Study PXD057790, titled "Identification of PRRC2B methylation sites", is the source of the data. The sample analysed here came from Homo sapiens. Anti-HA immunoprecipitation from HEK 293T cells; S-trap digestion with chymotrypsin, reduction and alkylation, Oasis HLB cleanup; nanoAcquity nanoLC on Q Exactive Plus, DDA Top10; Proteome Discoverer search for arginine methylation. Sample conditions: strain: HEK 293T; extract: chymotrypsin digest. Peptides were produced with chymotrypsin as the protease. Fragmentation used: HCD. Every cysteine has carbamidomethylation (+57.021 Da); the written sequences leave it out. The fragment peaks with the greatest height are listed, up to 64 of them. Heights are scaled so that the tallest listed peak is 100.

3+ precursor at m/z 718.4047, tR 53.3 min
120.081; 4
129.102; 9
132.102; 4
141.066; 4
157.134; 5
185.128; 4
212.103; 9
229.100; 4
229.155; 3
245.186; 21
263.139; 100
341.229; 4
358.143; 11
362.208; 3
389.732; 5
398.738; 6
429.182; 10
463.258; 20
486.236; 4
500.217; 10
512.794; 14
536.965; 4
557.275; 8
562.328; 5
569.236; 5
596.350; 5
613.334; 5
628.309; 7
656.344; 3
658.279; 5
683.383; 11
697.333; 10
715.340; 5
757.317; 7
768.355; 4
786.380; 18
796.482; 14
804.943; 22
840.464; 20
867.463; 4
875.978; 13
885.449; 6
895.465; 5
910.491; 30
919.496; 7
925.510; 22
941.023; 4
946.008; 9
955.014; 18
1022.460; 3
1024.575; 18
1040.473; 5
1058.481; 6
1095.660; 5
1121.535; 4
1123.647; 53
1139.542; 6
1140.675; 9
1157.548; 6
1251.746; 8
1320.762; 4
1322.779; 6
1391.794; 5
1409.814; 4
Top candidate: ALRSPASIEVVKPMEAASAIL
Estimated confidence: confident
Chemical formula: C95H165N25O29S
Monoisotopic mass: 2152.1926 Da
Precursor error: -0.1 ppm
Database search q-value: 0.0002
Protein: Guanine nucleotide-binding protein-like 3 (GNL3, Q9BVP2)
Protein positions: 321-341
Protein's organism: Homo sapiens
Precursor neutral mass: 2152.192 Da
Assigned peaks:
y1	132.102
a2	157.134
b2	185.128
internal-PM	229.100
y2	245.186
b3	341.229
internal-PME	358.143
b8-18(2+)	389.732
b8(2+)	398.738
internal-PMEA	429.182
b9(2+)	463.258
internal-KPME	486.236
internal-PMEAA	500.217
b10(2+)	512.794
b11(2+)	562.328
b6	596.350
b7	683.383
b15(2+)	804.943
b16(2+)	840.464
b17-17(2+)	867.463
b17(2+)	875.978
b18-18(2+)	910.491
b18(2+)	919.496
b9	925.510
b19-18(2+)	946.008
b19(2+)	955.014
b10	1024.575
b11	1123.647
b12	1251.746